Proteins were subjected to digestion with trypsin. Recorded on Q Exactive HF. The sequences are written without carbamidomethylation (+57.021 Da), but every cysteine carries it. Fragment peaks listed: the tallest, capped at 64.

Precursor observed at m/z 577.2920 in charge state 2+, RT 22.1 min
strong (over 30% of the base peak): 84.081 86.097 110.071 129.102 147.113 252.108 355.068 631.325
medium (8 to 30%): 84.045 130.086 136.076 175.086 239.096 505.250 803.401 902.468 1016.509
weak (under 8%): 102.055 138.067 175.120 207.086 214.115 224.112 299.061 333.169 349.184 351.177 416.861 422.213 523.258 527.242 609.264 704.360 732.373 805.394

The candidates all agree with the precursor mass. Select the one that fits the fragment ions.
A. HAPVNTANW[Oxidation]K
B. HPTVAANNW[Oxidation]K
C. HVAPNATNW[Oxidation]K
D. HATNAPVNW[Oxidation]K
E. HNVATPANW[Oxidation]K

The answer is E, HNVATPANW[Oxidation]K. Looking at matched b and y ions, we get 4 for A, 4 for B, 4 for C, 4 for D and 12 for E.

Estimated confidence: highly likely
Peak assignments: 147.11 = y(1) | 349.18 = y(2) | 631.33 = y(5) | 732.37 = y(6) | 803.40 = y(7) | 902.47 = y(8) | 1016.51 = y(9) | 252.11 = b(2) | 351.18 = b(3) | 422.21 = b(4) | 523.26 = b(5) | 805.39 = b(8) | 129.10 = y(1)-H2O | 130.09 = y(1)-NH3 | 333.17 = b(3)-H2O | 505.25 = b(5)-H2O | 224.11 = a(2) | 84.08 = immonium K-NH3 | 110.07 = immonium H